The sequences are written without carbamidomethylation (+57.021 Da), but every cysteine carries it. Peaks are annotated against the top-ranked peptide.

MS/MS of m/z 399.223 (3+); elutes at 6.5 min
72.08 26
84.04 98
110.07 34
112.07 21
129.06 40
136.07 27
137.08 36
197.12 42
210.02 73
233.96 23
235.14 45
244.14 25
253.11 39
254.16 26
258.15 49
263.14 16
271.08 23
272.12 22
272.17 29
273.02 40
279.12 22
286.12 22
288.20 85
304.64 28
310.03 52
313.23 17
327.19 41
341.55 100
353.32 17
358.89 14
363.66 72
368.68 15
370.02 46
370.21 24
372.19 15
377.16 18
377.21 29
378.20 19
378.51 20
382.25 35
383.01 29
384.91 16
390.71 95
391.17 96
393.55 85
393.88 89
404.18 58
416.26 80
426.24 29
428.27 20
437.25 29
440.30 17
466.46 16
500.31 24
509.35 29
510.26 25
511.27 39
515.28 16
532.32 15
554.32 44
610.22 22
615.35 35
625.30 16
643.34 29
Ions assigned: imm. Q-NH3 84.04, b7++ 390.71, y2 288.20, parent-NH3+++ 393.55, y3 416.26, b5++ 258.15, b9++ 511.27, a6 615.35, imm. H 110.07, b6 643.34, b4 428.27, a3 313.23
Candidates:
* RALSSQHQIR	0.80
* something unlisted	0.20
Precursor neutral mass: 1194.647 Da

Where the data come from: The sample comes from Morus alba. The sample: material: suspension culture cells; extract: total protein, phenol extraction, tryptic digest. The peptides result from digestion with trypsin. MS instrument: 6550 iFunnel Q-TOF LC/MS | fragmentation: CID.